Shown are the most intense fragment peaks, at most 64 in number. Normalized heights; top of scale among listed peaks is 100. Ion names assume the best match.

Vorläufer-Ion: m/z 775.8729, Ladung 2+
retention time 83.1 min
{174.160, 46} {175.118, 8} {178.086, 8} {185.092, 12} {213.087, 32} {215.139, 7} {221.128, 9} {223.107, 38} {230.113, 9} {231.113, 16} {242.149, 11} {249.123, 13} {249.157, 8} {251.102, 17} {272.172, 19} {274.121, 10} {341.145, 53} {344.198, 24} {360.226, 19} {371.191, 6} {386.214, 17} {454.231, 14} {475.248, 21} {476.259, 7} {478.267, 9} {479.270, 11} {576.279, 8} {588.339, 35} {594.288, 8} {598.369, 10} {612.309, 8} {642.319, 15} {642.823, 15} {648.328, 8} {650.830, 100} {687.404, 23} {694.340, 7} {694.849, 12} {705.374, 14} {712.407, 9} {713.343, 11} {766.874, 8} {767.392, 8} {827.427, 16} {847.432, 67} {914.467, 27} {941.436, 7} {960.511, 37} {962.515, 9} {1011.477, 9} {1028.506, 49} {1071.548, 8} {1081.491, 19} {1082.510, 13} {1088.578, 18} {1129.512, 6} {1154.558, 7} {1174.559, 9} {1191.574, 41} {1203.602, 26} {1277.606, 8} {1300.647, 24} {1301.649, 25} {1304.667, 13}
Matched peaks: 650.830 y11++, 847.432 y7, 341.145 int. PDQ, 223.107 a2, 960.511 y8, 588.339 y5, 1203.602 y10, 1301.649 y11 iso1, 1300.647 y11, 687.404 y6, 475.248 y4, 360.226 y3, 1088.578 y9, 251.102 b2, 642.823 y11-NH3++ iso1, 642.319 y11-NH3++, 454.231 int. PDQL, 766.874 p-H2O++, 1071.548 y9-NH3, 694.340 y12++
Proposed peptide: YSPDQLC(cam)VLDNVK - 90%
Mods: carbamidomethylation on C7 | Monoisotopic mass: 1549.7446 Da | Error: -8.6 ppm | Cleavages seen: 10 of 12 | Measured neutral mass: 1549.731 Da | Order not fixed by the main ion series: N11-K13

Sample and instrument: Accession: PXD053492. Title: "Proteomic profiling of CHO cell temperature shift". The sample material stems from Cricetulus griseus. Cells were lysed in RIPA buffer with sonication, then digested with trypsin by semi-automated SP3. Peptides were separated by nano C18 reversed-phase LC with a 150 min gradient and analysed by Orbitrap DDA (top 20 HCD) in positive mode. Sample details: strain: CHO-K1 (monoclonal antibody producing); material: cells; medium: SFM-II; treatment: 37 °C (no shift). Protein cleavage by trypsin. Fragmentation was carried out by HCD, with Orbitrap Eclipse as the instrument.